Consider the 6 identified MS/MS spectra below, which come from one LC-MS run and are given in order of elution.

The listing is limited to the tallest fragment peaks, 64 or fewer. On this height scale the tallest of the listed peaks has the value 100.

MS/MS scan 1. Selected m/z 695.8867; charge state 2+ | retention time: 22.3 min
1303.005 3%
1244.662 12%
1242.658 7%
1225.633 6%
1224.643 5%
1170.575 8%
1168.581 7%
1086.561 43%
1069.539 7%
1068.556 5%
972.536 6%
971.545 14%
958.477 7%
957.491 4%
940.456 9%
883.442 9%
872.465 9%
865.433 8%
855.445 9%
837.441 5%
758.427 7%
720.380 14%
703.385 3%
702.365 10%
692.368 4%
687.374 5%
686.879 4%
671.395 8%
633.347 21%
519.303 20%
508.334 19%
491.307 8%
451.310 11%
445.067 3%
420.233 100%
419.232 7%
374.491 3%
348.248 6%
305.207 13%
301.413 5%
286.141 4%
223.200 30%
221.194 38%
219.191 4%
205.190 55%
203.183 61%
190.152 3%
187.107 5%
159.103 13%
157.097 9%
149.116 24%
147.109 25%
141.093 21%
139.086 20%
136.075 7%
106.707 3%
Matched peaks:
451.31,y1 +K(+304.21)
508.33,y2 +G
671.40,y3 +Y
758.43,y4 +S
872.47,y5 +N
971.55,y6 +V
420.23,b1 +(+304.21)-D
519.30,b2 +V
633.35,b3 +N
720.38,b4 +S
883.44,b5 +Y
940.46,b6 +G
855.45,y5-NH3
702.37,b4-H2O
865.43,b5-H2O
491.31,a2
686.88,precursor-H2O^2
687.37,precursor-NH3^2
136.08,imm. Y
305.21,cleaved tag
Top hit: (+304.21)-DVNSYGK(+304.21) (almost certain, 99%)

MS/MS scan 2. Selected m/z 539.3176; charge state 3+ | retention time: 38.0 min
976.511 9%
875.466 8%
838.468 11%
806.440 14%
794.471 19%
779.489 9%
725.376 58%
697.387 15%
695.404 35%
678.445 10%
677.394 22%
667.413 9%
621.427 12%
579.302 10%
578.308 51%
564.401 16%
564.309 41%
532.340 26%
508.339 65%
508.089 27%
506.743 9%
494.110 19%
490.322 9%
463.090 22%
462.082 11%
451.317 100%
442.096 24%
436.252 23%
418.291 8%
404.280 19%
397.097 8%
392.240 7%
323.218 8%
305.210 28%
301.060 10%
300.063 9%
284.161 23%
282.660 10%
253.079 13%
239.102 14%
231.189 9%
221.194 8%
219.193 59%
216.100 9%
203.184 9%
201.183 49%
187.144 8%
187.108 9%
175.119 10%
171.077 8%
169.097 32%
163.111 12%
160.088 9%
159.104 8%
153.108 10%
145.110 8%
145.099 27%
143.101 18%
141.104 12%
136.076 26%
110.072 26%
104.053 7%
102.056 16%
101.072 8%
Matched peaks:
451.32,y1 +K(+304.21)
508.34,y2 +G
621.43,y3 +L
436.25,b1 +(+304.21)-M
564.31,b2 +Q
677.39,b3 +L
806.44,b4 +E
976.51,b6-H2O
101.07,imm. Q
102.06,imm. E
104.05,imm. M
305.21,cleaved tag
Top hit: (+304.21)-MQLESTLGK(+304.21) at M+1 (almost certain, 99%)

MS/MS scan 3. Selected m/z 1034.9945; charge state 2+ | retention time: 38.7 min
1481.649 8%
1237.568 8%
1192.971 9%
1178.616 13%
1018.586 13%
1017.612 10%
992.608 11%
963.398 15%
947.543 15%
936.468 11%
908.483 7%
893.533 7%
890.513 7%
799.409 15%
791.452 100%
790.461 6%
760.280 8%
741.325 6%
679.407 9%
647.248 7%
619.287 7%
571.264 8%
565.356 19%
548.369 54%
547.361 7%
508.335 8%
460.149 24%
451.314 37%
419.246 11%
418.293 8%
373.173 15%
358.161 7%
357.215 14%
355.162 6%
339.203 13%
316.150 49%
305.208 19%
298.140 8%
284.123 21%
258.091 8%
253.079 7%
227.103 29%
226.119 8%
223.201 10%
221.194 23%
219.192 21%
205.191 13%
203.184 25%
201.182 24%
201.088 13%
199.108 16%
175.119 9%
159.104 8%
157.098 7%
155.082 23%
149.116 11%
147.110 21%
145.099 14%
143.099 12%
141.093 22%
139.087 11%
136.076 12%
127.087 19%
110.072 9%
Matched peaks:
451.31,y1 +K(+304.21)
508.34,y2 +G
565.36,y3 +G
791.45,y5 +PE
890.51,y6 +V
947.54,y7 +G
1018.59,y8 +A
1178.62,y9 +C(+57.02)
316.15,b3 +SDI
647.25,b6 +EDS
298.14,b3-H2O
760.28,b7-H2O
284.12,PEG internal
358.16,DIE internal
Top hit: SDIEDSMIC(+57.02)AGVPEGGK(+304.21) (almost certain, 99%)

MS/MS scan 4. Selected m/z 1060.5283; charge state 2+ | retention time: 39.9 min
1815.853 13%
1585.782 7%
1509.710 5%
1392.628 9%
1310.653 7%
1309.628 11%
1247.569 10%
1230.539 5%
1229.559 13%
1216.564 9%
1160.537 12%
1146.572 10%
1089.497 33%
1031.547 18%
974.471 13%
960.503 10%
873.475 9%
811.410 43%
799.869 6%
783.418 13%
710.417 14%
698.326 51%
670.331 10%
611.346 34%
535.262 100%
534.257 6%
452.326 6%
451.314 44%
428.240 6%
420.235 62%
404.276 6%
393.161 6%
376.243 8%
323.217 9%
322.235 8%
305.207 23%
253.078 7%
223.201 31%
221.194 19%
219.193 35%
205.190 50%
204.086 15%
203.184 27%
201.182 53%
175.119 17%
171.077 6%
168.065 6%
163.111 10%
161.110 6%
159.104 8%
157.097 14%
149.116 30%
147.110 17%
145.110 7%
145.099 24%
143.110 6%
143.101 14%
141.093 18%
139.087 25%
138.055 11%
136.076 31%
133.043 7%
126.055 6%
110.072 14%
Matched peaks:
451.31,y1 +K(+304.21)
611.35,y2 +C(+57.02)
710.42,y3 +V
873.48,y4 +Y
960.50,y5 +S
1031.55,y6 +A
1146.57,y7 +D
1309.63,y8 +Y
1585.78,y10 +YI
420.24,b1 +(+304.21)-D
535.26,b2 +N(+0.98)
698.33,b3 +Y
811.41,b4 +I
974.47,b5 +Y
1089.50,b6 +D
1160.54,b7 +A
1247.57,b8 +S
1509.71,b10 +YV
1229.56,b8-H2O
1230.54,b8-NH3
1392.63,b9-H2O
670.33,a3
783.42,a4
133.04,imm. C(cam)
136.08,imm. Y
Top hit: (+304.21)-DN(+0.98)YIYDASYVC(+57.02)K(+304.21) (almost certain, 99%)

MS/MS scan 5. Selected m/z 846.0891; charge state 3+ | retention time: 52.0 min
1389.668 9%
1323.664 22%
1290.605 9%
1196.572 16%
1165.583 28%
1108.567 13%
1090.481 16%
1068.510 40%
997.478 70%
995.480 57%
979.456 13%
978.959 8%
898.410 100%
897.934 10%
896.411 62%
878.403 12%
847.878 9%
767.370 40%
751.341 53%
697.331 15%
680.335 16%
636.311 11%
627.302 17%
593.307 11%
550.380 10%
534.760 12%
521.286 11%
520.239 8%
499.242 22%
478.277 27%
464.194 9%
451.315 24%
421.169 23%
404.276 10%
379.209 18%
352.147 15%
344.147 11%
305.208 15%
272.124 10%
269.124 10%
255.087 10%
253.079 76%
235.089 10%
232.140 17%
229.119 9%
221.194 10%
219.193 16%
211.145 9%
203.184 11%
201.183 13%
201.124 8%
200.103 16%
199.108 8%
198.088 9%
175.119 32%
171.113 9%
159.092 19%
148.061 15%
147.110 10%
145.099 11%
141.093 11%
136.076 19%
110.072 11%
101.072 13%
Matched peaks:
175.12,y1 +R
232.14,y2 +G
379.21,y3 +F
478.28,y4 +V
593.31,y5 +D
680.34,y6 +S
767.37,y7 +S
896.41,y8 +E
521.29,b2 +(+304.21)-TD
636.31,b3 +D
751.34,b4 +D
898.41,b5 +F
997.48,b6 +V
1068.51,b7 +A
1196.57,b8 +Q
878.40,y8-H2O
171.11,VA internal
200.10,AQ internal
101.07,imm. Q
Top hit: (+304.21)-TDDDFVAQGTGLIESSDVFGR at M+3 (almost certain, 99%)

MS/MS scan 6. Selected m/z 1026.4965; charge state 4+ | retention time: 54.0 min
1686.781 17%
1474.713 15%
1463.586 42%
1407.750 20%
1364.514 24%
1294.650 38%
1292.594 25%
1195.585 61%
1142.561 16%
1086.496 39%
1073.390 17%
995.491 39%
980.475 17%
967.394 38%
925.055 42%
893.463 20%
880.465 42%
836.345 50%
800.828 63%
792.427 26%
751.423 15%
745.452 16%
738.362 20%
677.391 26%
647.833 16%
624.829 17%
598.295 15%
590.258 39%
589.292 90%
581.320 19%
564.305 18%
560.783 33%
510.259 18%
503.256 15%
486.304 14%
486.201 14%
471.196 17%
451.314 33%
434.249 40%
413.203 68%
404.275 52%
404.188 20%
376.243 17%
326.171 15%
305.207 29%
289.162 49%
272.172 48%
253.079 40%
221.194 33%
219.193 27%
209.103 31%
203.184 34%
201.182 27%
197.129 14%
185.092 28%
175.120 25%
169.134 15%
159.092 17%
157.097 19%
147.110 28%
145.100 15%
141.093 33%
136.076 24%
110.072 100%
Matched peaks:
175.12,y1 +R
272.17,y2 +P
486.30,y4 +TL
751.42,y6 +QH
880.47,y7 +E
404.28,b1 +(+304.21)-V
564.31,b2 +C(+57.02)
677.39,b3 +I
792.43,b4 +D
893.46,b5 +T
1195.59,b9
1294.65,b10 +V
1407.75,b11 +L
1474.71,y26-NH3^2
326.17,IDP internal
413.20,PSID internal
486.20,PVEC(+57.02) internal
510.26,PSIDP internal
110.07,imm. H
Top hit: (+304.21)-VC(+57.02)IDTSGTGVLLPSIDPVEC(+57.02)PDGQFFNEQHTLPR (highly likely, 90%)

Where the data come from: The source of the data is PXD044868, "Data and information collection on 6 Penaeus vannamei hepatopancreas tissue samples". Sample organism: Penaeus vannamei. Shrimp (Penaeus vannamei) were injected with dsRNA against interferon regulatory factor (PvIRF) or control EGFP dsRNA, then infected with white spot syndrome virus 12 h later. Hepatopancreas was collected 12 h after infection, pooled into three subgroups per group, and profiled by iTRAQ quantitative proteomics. Conditions of this sample: material: hepatopancreas; treatment: white spot syndrome virus infection; time: 12 h post infection. Protease for the digest: trypsin. MS instrument: Q Exactive HF.